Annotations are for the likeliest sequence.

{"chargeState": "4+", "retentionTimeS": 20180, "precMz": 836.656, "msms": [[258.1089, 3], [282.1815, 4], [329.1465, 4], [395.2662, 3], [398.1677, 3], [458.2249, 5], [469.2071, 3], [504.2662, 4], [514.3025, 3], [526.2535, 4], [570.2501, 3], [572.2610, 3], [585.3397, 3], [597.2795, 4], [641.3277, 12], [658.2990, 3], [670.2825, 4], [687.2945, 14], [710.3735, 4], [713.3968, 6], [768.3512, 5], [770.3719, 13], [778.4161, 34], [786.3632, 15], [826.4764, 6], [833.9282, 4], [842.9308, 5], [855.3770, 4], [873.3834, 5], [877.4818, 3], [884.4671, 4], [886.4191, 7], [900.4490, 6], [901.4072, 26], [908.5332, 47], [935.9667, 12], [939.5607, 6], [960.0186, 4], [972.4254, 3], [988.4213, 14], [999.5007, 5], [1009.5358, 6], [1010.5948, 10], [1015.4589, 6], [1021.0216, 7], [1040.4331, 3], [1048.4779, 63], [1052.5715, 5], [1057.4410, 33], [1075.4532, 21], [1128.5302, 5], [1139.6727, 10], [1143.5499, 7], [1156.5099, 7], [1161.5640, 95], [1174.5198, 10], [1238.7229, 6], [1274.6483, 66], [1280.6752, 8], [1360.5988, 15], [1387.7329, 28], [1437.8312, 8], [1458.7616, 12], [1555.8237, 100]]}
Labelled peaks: 504.27 (y4); 641.33 (y5 +H); 770.37 (y6 +E); 901.41 (y7 +M); 1048.48 (y8 +F); 1161.56 (y9 +L); 1274.65 (y10 +I); 1387.73 (y11 +L); 1458.76 (y12 +A); 1555.82 (y13 +P); 778.42 (y13 2+); 842.93 (y14 2+ +E); 900.45 (y15 2+ +D); 935.97 (y16 2+ +A); 1021.02 (y18 2+ +GI); 458.22 (b4); 572.26 (b5 +N); 687.29 (b6 +D); 786.36 (b7 +V); 873.38 (b8 +S); 988.42 (b9 +D); 1075.45 (b10 +S); 1174.52 (b11 +V); 1360.60 (b13 +EG); 1143.55 (y9-H2O); 833.93 (y14-H2O 2+); 768.35 (b7-H2O); 855.38 (b8-H2O); 1057.44 (b10-H2O); 1156.51 (b11-H2O); 282.18 (int. PAL); 329.15 (int. DVN); 395.27 (int. PALI)
Assignment: DKDVNDVSDSVEGIADEPALILFMEHLDEK (0.99)
Modifications: none
Theoretical neutral mass: 3342.5813 Da
Explained intensity: 77%
Bond coverage: 23 of 29
Measured neutral mass: 3342.595 Da
Order taken from the database: D1-V4, L27-K30

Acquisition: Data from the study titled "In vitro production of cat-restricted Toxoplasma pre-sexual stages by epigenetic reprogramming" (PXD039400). The study covers Homo sapiens and Toxoplasma gondii RH. The peptides result from digestion with trypsin. Acquired on Q Exactive HF.